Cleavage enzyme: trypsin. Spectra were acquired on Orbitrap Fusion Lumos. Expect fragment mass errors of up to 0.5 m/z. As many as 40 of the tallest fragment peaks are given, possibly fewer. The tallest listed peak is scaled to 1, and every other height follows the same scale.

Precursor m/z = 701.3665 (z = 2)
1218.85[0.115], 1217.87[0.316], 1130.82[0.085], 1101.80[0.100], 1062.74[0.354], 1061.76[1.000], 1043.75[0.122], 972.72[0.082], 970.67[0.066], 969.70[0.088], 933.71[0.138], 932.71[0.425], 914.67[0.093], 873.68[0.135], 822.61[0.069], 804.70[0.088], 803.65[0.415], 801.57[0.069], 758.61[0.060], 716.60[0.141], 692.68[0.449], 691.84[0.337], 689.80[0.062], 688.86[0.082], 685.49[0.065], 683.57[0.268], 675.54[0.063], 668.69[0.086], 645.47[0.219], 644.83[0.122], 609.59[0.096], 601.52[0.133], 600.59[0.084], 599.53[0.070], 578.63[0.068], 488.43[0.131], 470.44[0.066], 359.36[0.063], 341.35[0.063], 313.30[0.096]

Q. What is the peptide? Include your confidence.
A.
* IAGVEESDIELAR	high, 99%

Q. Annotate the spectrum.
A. y3 359.36; y4 488.43; y5 601.52; y6 716.60; y7 803.65; y8 932.71; y9 1061.76; y11 1217.87; y11++ 609.59; b6 599.53; b8 801.57; b9 914.67; b10 1043.75; y11-H2O++ 600.59; prec-H2O++ 692.68; y7 13C 804.70; y8 13C 933.71; y9 13C 1062.74; y11 13C 1218.85